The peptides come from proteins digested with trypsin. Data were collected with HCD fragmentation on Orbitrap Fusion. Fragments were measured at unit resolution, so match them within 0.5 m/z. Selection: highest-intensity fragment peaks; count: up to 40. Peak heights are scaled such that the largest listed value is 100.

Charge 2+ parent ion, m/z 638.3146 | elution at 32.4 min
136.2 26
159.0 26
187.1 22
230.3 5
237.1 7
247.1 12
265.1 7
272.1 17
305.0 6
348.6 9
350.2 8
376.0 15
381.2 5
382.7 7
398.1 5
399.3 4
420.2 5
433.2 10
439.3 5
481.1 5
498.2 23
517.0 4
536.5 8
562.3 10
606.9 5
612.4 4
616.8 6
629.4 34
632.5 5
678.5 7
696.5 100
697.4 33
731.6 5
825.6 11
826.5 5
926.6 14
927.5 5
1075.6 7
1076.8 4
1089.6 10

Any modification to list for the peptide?
None.

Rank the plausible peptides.
SVYTEPTPEPR - near certain

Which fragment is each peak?
- imm. Y, 136.2
- a2, 159.0
- b2, 187.1
- y2, 272.1
- y6²⁺, 348.6
- b3, 350.2
- b4-H2O, 433.2
- y4, 498.2
- y9-H2O²⁺, 536.5
- b5-H2O, 562.3
- prec-H2O²⁺, 629.4
- y6-H2O, 678.5
- y6, 696.5
- y6 isotope, 697.4
- y7, 825.6
- y7 isotope, 826.5
- y8, 926.6
- y8 isotope, 927.5
- y9, 1089.6

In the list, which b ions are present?
b2 and b3.

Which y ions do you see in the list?
y2, y4, y6, y7, y8 and y9.

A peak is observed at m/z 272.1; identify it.
m/z 272.1 is labelled y2, which refers to the last 2 residues (PR), charge 1+.

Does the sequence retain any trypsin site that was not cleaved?
No.